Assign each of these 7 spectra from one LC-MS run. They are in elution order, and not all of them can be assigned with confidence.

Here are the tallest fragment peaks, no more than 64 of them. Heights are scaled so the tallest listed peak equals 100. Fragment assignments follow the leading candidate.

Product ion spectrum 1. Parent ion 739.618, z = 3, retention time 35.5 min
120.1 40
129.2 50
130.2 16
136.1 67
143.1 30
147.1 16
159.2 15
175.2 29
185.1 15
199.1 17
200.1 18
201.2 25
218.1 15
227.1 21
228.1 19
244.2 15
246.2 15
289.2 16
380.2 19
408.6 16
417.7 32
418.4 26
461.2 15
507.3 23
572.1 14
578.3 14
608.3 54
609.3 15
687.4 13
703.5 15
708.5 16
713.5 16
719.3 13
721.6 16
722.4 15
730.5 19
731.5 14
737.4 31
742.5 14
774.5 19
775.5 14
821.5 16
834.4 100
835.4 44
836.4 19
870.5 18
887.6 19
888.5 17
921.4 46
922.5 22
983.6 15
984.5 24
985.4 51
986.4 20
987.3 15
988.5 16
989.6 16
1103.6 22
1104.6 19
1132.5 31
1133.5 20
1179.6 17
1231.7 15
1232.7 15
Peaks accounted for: y1 175.2 | y4 507.3 | y5 608.3 | y6 737.4 | y7 834.4 | y7^2 417.7 | y8 921.4 | y8^2 461.2 | y10 1231.7 | b2 289.2 | b4 578.3 | b6 870.5 | b7 985.4 | b8 1132.5 | y6-H2O 719.3 | imm F 120.1 | imm Y 136.1 | y5 13C 609.3 | y7 13C 835.4 | y8 13C 922.5 | b7 13C 986.4 | b8 13C 1133.5 | y10 13C 1232.7
Peptide: KC(cam)EC(cam)YEDFYSPETGC(cam)DR at M+1 [99%]

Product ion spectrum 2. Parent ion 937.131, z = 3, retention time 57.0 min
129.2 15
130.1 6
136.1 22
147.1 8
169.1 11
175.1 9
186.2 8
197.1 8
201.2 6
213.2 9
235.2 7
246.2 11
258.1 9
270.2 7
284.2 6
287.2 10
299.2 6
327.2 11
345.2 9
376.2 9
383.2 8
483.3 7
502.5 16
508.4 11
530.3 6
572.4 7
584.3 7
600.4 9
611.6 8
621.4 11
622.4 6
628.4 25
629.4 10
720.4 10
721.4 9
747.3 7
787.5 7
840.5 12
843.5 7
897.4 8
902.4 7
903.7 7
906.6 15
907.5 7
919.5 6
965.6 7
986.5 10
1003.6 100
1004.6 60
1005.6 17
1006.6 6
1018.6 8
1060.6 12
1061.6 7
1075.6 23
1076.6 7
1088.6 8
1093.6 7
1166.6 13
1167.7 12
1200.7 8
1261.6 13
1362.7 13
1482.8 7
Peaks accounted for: none
Peptide: no peptide assigned

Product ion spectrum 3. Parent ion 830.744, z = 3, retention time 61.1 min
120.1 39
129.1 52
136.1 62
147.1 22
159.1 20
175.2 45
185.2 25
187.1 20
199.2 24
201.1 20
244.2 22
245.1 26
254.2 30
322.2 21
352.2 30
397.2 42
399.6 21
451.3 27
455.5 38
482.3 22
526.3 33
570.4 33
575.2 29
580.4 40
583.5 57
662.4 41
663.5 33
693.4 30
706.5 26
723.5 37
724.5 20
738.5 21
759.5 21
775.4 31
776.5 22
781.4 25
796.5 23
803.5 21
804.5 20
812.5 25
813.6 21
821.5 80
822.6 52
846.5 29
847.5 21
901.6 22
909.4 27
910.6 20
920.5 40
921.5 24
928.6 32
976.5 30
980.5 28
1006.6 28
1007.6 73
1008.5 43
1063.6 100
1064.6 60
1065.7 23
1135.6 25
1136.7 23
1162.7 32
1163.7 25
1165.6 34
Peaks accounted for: y1 175.2 | y6 662.4 | y7 775.4 | y8 846.5 | y9 1006.6 | y10 1063.6 | y11 1162.7 | b4 570.4 | b6 781.4 | b7 909.4 | b7^2 455.5 | b8 980.5 | b10 1165.6 | b10^2 583.5 | imm F 120.1 | imm Y 136.1 | b7 13C 910.6 | y10 13C 1064.6 | y11 13C 1163.7
Peptide: (cam)-FLHDPNQAQGYVGC(cam)ALSSTIVR [35%]; or FLH(cam)DPNQAQGYVGC(cam)ALSSTIVR [30%]
Localization is not certain.

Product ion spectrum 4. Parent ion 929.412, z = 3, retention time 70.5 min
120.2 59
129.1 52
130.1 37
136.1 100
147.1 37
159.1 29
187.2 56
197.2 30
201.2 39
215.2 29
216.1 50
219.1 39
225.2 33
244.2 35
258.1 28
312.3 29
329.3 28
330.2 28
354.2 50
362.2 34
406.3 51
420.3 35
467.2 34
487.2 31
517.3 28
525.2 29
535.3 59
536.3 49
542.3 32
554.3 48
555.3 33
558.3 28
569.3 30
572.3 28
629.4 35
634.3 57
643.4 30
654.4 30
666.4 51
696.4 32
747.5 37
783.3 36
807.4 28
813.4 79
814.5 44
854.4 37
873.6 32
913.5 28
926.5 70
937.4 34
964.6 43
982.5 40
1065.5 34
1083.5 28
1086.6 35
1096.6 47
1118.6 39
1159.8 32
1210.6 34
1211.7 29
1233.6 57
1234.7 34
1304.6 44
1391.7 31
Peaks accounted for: y1 147.1 | y4 406.3 | y5 535.3 | y6 666.4 | y7 813.4 | y8 926.5 | y10 1096.6 | y11 1210.6 | b3 362.2 | b4 525.2 | b5 654.4 | b6 783.3 | b7 854.4 | b8 982.5 | b9 1083.5 | y1-H2O 129.1 | y5-H2O 517.3 | a2 219.1 | imm F 120.2 | imm Y 136.1 | y7 13C 814.5 | y11 13C 1211.7
Peptide: M(ox)VDYEEAQTYAEENGLLFMETSAK at M+1 [98%]

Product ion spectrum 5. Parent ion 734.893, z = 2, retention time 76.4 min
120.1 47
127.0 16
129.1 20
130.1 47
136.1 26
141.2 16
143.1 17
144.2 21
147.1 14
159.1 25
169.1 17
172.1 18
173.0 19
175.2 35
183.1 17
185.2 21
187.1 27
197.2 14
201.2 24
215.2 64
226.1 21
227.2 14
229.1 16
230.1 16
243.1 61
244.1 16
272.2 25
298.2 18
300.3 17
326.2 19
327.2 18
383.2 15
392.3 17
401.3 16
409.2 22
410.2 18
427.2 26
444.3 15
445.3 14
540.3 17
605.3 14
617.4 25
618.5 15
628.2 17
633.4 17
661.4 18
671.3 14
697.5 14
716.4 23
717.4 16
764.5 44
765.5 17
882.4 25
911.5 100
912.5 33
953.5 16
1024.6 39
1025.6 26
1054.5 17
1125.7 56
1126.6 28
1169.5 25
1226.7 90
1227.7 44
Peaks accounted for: y1 175.2 | y3 401.3 | y5 617.4 | y6 764.5 | y7 911.5 | y8 1024.6 | y9 1125.7 | y10 1226.7 | b1 172.1 | b2 243.1 | b4 445.3 | b2-NH3 226.1 | b3-H2O 326.2 | b4-H2O 427.2 | b5-H2O 540.3 | a1 144.2 | a2 215.2 | imm F 120.1 | y6 13C 765.5 | y7 13C 912.5 | y8 13C 1025.6 | y9 13C 1126.6 | y10 13C 1227.7
Peptide: (cam)-NATTLFFSELLR [85%]

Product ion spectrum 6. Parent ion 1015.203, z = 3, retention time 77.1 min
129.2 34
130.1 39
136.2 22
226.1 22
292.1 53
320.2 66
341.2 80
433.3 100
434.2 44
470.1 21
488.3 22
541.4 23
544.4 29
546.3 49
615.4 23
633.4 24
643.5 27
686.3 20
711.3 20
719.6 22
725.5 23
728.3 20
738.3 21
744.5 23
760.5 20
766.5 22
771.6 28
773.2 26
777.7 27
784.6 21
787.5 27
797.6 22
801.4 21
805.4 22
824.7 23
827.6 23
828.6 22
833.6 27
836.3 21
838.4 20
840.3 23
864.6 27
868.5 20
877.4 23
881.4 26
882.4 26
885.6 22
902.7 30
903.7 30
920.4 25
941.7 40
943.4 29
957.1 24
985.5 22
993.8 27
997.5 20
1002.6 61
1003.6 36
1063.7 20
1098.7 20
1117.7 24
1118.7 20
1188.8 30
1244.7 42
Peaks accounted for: y5 544.4 | y6 643.5 | y9 1002.6 | y10 1117.7 | y11 1188.8 | b2 320.2 | b3 433.3 | b4 546.3 | b5 633.4 | b7 805.4 | b8 920.4 | y1-NH3 130.1 | y7-NH3 725.5 | b5-H2O 615.4 | b6-H2O 686.3 | b7-H2O 787.5 | a2 292.1 | a1 or y1-H2O 129.2 | imm Y 136.2 | y9 13C 1003.6 | y10 13C 1118.7
Peptide: (cam)-VYIISATDLQPQDPSGLADPYVVVQLGK [40%]

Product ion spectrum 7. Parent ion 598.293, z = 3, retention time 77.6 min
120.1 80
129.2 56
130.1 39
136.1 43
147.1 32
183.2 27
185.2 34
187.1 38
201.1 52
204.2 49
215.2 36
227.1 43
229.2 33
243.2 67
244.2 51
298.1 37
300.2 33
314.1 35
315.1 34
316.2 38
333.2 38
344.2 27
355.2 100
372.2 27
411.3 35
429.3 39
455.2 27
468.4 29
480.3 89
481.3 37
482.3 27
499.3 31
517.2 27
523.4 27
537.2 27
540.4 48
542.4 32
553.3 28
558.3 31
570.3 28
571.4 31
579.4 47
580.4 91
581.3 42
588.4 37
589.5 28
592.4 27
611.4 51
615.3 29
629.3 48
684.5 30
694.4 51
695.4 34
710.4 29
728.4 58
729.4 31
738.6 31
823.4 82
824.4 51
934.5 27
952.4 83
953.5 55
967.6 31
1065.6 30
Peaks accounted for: y1 147.1 | y2 204.2 | y3 333.2 | y4 480.3 | y5 579.4 | y6 694.4 | y7 823.4 | y8 952.4 | y9 1065.6 | b2 316.2 | b3 429.3 | b4 558.3 | b5 629.3 | b6 728.4 | y1-H2O 129.2 | y8-H2O 934.5 | b2-H2O 298.1 | b3-H2O 411.3 | b6-H2O 710.4 | prec-H2O^3 592.4 | imm F 120.1 | y4 13C 481.3 | b6 13C 729.4 | y7 13C 824.4 | y8 13C 953.5
Peptide: EWIEAVLEEN(deam)VFEGK [95%]

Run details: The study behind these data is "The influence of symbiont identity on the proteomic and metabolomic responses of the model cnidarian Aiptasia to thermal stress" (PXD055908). Taxon: Exaiptasia diaphana. The sample: material: host tissue fraction (symbionts removed). The proteins underwent trypsin digestion. Run on Orbitrap Fusion Lumos, fragmented with HCD. Fragment masses are of low resolution, good to about 0.5 m/z.